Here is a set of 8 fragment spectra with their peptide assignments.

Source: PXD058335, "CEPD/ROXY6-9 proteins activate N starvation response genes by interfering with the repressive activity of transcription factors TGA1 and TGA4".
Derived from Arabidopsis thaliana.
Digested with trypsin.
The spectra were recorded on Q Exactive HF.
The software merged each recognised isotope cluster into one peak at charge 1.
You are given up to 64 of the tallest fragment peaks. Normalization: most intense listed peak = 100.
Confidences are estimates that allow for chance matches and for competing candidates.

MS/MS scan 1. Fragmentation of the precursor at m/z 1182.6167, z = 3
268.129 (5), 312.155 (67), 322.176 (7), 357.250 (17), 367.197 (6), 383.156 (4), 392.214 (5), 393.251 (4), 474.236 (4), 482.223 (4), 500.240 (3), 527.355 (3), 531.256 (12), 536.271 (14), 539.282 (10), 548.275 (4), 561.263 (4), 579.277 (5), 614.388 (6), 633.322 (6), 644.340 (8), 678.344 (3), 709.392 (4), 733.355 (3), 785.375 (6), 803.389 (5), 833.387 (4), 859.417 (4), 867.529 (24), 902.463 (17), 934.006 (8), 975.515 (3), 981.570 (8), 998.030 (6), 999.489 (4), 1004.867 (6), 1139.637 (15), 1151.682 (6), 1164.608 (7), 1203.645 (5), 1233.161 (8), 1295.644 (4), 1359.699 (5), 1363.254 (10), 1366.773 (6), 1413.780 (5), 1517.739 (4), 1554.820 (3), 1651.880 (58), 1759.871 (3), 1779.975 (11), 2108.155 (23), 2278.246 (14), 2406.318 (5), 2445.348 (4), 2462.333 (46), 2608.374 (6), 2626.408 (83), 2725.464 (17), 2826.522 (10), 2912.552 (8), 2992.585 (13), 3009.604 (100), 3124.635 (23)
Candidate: [-17.0265]-QLPVDPSTVYGQGILQSKPGMGSAGLNPGVSGLPLK
Probability correct: 0.99
Modified residues: cyclisation to pyroglutamate on the N-terminus | Intensity explained: 60% | Observed mass: 3544.828 Da
Assigned peaks:
* 312.155 = internal PVD
* 322.176 = b3
* 357.250 = y3
* 527.355 = y5
* 536.271 = b5
* 548.275 = internal PSTVY
* 614.388 = y6
* 633.322 = b6
* 803.389 = b8-H2O
* 867.529 = y9
* 902.463 = b9-H2O
* 934.006 = y20++
* 981.570 = y10
* 998.030 = y21++
* 1139.637 = y24++
* 1151.682 = y12
* 1203.645 = y25++
* 1363.254 = y28++
* 1366.773 = y15
* 1413.780 = y29++
* 1554.820 = y17
* 1651.880 = y18
* 1779.975 = y19
* 2108.155 = y22
* 2278.246 = y24
* 2406.318 = y25
* 2445.348 = y26-H2O
* 2608.374 = y27-H2O
* 2626.408 = y27
* 2725.464 = y28
* 2826.522 = y29
* 2992.585 = y31-H2O

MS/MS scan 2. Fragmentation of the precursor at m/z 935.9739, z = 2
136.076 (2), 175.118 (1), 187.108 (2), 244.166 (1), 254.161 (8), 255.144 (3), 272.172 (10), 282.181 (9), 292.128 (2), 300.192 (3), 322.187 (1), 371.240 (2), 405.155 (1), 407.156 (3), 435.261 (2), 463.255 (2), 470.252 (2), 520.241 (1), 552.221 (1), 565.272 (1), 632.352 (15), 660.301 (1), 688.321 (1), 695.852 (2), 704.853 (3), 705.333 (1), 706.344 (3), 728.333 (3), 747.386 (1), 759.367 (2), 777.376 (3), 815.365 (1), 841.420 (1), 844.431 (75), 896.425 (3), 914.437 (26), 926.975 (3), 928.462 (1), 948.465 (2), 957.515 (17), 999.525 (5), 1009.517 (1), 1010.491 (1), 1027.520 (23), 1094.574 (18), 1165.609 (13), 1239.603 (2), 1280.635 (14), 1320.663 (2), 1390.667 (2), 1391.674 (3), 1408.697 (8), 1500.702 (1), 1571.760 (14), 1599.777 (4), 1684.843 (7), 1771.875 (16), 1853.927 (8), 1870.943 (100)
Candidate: VSLYQDAHIPDNFVPR
Probability correct: 0.99
Modified residues: none | Intensity explained: 94% | Observed mass: 1869.933 Da
Assigned peaks:
* 136.076 = immonium Y
* 175.118 = y1
* 187.108 = b2
* 254.161 = y2-H2O
* 255.144 = y2-NH3
* 272.172 = y2
* 282.181 = b3-H2O
* 292.128 = internal YQ
* 300.192 = b3
* 322.187 = internal AHI
* 371.240 = y3
* 407.156 = internal YQD
* 435.261 = a4
* 463.255 = b4
* 470.252 = y8-H2O++
* 520.241 = internal LYQD
* 632.352 = y5
* 695.852 = y12-H2O++
* 704.853 = y12++
* 706.344 = b6
* 759.367 = b7-H2O
* 777.376 = b7
* 844.431 = y7
* 896.425 = b8-H2O
* 914.437 = b8
* 926.975 = parent-H2O++
* 957.515 = y8
* 999.525 = a9
* 1009.517 = b9-H2O
* 1010.491 = b9-NH3
* 1027.520 = b9
* 1094.574 = y9
* 1165.609 = y10
* 1239.603 = b11
* 1280.635 = y11
* 1391.674 = y12-NH3
* 1408.697 = y12
* 1500.702 = b13
* 1571.760 = y13
* 1599.777 = b14
* 1684.843 = y14
* 1771.875 = y15
* 1870.943 = parent

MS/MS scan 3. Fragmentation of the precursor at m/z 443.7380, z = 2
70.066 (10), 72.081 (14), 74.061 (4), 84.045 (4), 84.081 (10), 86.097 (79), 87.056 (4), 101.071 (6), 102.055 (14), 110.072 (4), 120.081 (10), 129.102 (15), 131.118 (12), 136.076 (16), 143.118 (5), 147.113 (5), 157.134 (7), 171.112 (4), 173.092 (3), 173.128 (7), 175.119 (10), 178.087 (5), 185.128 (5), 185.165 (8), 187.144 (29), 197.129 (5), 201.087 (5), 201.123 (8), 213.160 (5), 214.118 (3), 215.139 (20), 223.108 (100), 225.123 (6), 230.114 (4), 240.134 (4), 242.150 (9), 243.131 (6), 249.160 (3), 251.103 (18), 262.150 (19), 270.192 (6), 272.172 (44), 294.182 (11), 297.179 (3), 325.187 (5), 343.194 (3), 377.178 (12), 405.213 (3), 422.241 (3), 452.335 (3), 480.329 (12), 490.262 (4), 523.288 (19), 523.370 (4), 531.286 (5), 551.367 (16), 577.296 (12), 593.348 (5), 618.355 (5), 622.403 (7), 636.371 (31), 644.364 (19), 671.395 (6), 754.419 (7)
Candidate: SYLTQFK
Probability correct: 0.99
Modified residues: none | Intensity explained: 56% | Observed mass: 885.461 Da
Assigned peaks:
* 74.061 = immonium T
* 84.045 = immonium Q-NH3
* 84.081 = immonium K-NH3
* 86.097 = immonium L/I
* 101.071 = immonium Q
* 120.081 = immonium F
* 129.102 = y1-H2O
* 136.076 = immonium Y
* 147.113 = y1
* 187.144 = internal LT-CO
* 197.129 = internal LT-H2O
* 215.139 = internal LT
* 223.108 = a2
* 230.114 = internal TQ
* 251.103 = b2
* 262.150 = y4++
* 294.182 = y2
* 405.213 = y3-NH3
* 422.241 = y3
* 523.288 = y4
* 618.355 = y5-H2O
* 636.371 = y5

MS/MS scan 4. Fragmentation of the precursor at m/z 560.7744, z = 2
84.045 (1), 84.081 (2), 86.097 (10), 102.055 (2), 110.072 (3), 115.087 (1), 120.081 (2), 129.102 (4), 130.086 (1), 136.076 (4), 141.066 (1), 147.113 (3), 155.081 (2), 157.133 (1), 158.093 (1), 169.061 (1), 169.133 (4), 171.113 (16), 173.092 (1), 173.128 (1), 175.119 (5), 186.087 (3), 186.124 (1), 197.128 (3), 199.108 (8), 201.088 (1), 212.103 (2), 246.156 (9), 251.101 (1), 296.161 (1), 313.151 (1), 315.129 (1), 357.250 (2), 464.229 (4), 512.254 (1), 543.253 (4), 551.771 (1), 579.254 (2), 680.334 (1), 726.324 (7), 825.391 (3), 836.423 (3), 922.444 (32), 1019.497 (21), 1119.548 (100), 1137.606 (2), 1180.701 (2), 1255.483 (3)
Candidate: TPPVFDGTMR
Probability correct: 0.99
Modified residues: none | Intensity explained: 36% | Observed mass: 1119.534 Da
Assigned peaks:
* 120.081 = immonium F
* 158.093 = y1-NH3
* 171.113 = a2
* 175.119 = y1
* 199.108 = b2
* 296.161 = b3
* 464.229 = y4
* 551.771 = parent-H2O++
* 579.254 = y5
* 726.324 = y6
* 825.391 = y7
* 922.444 = y8
* 1019.497 = y9

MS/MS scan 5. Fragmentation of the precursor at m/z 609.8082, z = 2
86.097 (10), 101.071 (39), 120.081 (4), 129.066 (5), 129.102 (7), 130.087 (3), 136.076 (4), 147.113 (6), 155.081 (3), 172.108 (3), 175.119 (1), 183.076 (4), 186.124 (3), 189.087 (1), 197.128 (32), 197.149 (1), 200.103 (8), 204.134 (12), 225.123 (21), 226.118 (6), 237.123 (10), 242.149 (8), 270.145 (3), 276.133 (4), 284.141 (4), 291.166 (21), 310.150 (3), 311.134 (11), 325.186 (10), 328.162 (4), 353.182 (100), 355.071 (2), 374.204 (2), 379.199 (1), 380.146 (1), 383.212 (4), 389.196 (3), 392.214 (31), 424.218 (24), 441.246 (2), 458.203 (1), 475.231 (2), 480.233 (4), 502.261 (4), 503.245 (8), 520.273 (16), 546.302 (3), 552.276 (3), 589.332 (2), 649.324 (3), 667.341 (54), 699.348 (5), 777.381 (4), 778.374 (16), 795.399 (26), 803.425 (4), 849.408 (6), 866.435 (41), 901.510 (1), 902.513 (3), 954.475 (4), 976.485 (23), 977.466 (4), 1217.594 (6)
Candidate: [-17.0265]-QIQAQFQTSGK
Probability correct: 0.99
Modified residues: cyclisation to pyroglutamate on the N-terminus | Intensity explained: 86% | Observed mass: 1217.602 Da
Assigned peaks:
* 86.097 = immonium L/I
* 101.071 = immonium Q
* 120.081 = immonium F
* 129.102 = y1-H2O
* 130.087 = y1-NH3
* 147.113 = y1
* 172.108 = internal QA-CO
* 186.124 = y2-H2O
* 189.087 = internal TS
* 197.128 = a2
* 200.103 = internal QA
* 204.134 = y2
* 225.123 = b2
* 242.149 = internal IQ
* 276.133 = internal QF
* 291.166 = y3
* 325.186 = a3
* 328.162 = internal QAQ
* 353.182 = b3
* 374.204 = y4-H2O
* 389.196 = y7-H2O++
* 392.214 = y4
* 424.218 = b4
* 441.246 = internal IQAQ
* 475.231 = internal QAQF
* 502.261 = y5-H2O
* 503.245 = y5-NH3
* 520.273 = y5
* 552.276 = b5
* 649.324 = y6-H2O
* 667.341 = y6
* 699.348 = b6
* 777.381 = y7-H2O
* 778.374 = y7-NH3
* 795.399 = y7
* 849.408 = y8-NH3
* 866.435 = y8
* 976.485 = y9-H2O
* 977.466 = y9-NH3

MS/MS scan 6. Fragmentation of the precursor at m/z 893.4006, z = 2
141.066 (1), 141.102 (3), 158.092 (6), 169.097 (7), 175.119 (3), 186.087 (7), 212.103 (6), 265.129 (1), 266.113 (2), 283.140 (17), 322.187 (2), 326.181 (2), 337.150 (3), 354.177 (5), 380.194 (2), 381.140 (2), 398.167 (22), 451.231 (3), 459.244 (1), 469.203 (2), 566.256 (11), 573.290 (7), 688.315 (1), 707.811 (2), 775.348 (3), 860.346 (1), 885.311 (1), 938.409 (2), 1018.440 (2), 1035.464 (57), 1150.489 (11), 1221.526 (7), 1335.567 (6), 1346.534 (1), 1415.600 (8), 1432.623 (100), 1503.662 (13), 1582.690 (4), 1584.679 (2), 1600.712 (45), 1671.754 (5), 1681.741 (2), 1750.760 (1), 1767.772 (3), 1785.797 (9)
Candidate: NAPAPNADPYSDNHFR
Probability correct: 0.99
Modified residues: none | Intensity explained: 96% | Observed mass: 1784.787 Da
Assigned peaks:
* 141.102 = internal AP-CO
* 158.092 = a2
* 169.097 = internal AP
* 175.119 = y1
* 186.087 = b2
* 212.103 = internal PN
* 265.129 = b3-H2O
* 266.113 = b3-NH3
* 283.140 = b3
* 322.187 = y2
* 326.181 = a4
* 337.150 = b4-NH3
* 354.177 = b4
* 380.194 = internal PAPN
* 398.167 = internal PNAD
* 451.231 = b5
* 459.244 = y3
* 566.256 = internal PAPNAD
* 573.290 = y4
* 688.315 = y5
* 707.811 = y12-H2O++
* 775.348 = y6
* 938.409 = y7
* 1018.440 = y8-NH3
* 1035.464 = y8
* 1150.489 = y9
* 1221.526 = y10
* 1335.567 = y11
* 1415.600 = y12-NH3
* 1432.623 = y12
* 1503.662 = y13
* 1582.690 = y14-H2O
* 1600.712 = y14
* 1671.754 = y15
* 1785.797 = parent

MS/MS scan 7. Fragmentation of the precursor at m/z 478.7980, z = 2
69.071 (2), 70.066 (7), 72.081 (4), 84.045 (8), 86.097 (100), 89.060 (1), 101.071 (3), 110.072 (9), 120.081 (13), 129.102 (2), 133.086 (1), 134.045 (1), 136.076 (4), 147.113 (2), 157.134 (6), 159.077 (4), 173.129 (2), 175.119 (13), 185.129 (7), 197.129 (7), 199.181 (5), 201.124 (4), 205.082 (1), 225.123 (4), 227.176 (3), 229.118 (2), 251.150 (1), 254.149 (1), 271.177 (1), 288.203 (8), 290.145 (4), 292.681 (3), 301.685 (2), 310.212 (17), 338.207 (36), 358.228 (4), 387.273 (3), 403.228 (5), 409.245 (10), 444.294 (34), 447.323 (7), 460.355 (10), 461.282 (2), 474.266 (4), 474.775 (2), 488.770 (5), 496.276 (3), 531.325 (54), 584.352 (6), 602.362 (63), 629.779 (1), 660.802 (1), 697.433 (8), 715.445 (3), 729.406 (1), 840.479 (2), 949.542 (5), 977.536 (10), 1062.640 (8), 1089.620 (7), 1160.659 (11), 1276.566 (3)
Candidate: QLIASGVLR
Probability correct: 0.99
Modified residues: none | Intensity explained: 70% | Observed mass: 955.581 Da
Assigned peaks:
* 72.081 = immonium V
* 84.045 = immonium Q-NH3
* 86.097 = immonium L/I
* 101.071 = a1
* 157.134 = internal IA-CO
* 159.077 = internal AS
* 175.119 = y1
* 185.129 = internal IA
* 199.181 = internal LI-CO
* 225.123 = b2-NH3
* 227.176 = internal LI
* 271.177 = y2-NH3
* 288.203 = y2
* 292.681 = y6-H2O++
* 301.685 = y6++
* 338.207 = b3-NH3
* 358.228 = y7++
* 387.273 = y3
* 409.245 = b4-NH3
* 444.294 = y4
* 496.276 = b5-NH3
* 531.325 = y5
* 584.352 = y6-H2O
* 602.362 = y6
* 697.433 = y7-H2O
* 715.445 = y7

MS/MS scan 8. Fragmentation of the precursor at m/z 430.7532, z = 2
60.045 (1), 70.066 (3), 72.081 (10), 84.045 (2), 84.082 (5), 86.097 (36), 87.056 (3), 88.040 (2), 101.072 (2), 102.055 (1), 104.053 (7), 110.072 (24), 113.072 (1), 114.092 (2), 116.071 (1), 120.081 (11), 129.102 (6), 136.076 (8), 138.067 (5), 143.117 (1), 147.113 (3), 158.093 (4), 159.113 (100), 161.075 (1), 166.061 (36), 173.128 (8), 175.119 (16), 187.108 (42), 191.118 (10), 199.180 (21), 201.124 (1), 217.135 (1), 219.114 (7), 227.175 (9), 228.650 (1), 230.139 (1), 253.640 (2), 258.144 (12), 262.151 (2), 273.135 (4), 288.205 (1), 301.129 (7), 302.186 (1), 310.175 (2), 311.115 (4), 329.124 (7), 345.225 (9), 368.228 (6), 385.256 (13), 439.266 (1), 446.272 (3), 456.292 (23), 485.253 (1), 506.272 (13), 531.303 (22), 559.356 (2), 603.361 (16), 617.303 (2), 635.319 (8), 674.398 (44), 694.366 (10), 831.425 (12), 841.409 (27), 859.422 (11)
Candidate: SVAFAPLR
Probability correct: 0.99
Modified residues: none | Intensity explained: 55% | Observed mass: 859.492 Da
Assigned peaks:
* 60.045 = a1
* 70.066 = immonium P
* 72.081 = immonium V
* 86.097 = immonium L/I
* 120.081 = immonium F
* 158.093 = y1-NH3
* 159.113 = a2
* 175.119 = y1
* 187.108 = b2
* 191.118 = internal AF-CO
* 219.114 = internal AF
* 228.650 = y4++
* 258.144 = b3
* 288.205 = y2
* 302.186 = y5++
* 368.228 = y3-NH3
* 385.256 = y3
* 439.266 = y4-NH3
* 456.292 = y4
* 603.361 = y5
* 674.398 = y6